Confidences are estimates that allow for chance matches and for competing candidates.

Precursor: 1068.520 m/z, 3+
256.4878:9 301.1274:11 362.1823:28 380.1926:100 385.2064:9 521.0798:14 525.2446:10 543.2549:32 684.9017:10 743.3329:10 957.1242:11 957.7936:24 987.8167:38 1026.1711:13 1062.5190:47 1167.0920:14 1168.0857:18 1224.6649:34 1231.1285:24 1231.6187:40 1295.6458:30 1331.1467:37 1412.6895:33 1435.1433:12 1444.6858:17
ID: EIHYAEGAHDLHMESDAVRVPWLTEVAK, probability 60%
Precursor neutral mass: 3202.538 Da
Peak labels: 301.1274 is int(HY), 362.1823 is b3-H2O, 380.1926 is b3, 525.2446 is b4-H2O, 543.2549 is b4, 684.9017 is y12 2+, 743.3329 is b6, 987.8167 is y26 3+, 1062.5190 is precursor-H2O 3+, 1167.0920 is y20 2+, 1231.1285 is y22 2+, 1295.6458 is y23 2+, 1331.1467 is y24 2+, 1412.6895 is y25 2+, 1435.1433 is b25-H2O 2+

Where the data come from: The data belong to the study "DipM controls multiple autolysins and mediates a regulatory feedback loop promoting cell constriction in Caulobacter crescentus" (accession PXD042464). Organism(s): Caulobacter vibrioides. Digested with trypsin. Tandem mass spectra were obtained on Q Exactive Plus by means of HCD fragmentation.